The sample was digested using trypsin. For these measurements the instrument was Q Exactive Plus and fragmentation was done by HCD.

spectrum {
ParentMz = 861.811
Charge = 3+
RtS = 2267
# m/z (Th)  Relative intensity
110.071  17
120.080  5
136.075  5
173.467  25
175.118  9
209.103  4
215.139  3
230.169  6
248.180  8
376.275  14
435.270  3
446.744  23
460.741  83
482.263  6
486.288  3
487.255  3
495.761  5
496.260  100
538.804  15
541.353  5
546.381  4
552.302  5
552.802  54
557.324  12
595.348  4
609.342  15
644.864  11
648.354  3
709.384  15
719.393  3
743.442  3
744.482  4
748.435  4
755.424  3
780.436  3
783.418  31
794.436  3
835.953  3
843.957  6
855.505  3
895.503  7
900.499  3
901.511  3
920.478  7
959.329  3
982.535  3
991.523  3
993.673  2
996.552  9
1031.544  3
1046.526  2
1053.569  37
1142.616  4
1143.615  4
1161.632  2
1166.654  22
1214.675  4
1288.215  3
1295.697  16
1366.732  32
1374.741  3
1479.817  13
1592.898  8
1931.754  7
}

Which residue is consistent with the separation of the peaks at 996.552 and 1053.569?
A difference of 57.017 is observed; it matches glycine (G), residue mass 57.021.

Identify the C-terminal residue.
Arginine, R.

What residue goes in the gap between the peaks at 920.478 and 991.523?
The match is alanine (A): gap 71.045, residue mass 71.037.

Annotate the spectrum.
ion	m/z
y1	175.118
y3	435.270
y6	748.435
y7	895.503
y8	996.552
y9	1053.569
y10	1166.654
y11	1295.697
y11++	648.354
y12	1366.732
y13	1479.817
y14	1592.898
b2	486.288
b3	557.324
b5	783.418
b6	920.478
b6++	460.741
b7	991.523
b7++	496.260
b8++	552.802
b9++	609.342
b10++	644.864
b11++	709.384
b13++	794.436
b7-H2O++	487.255
b14-H2O++	835.953
a5	755.424
internal HA	209.103
imm. H	110.071
imm. F	120.080
whole tag	230.169

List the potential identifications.
(+229.16)-QQAPEHALIAELGTFALEFIR, secure, 99%

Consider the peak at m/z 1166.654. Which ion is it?
The ion observed at m/z 1166.654 is y10. It represents the last 10 residues (LGTFALEFIR), charge 1+.

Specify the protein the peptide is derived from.
alpha-1,2-Mannosidase (CTHT_0068950, G0SH72, Chaetomium thermophilum), residues 174 to 194.

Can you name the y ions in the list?
y1, y3, y6, y7, y8, y9, y10, y11, y12, y13 and y14.

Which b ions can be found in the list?
b2, b3, b5, b6, b7, b8, b9, b10, b11 and b13.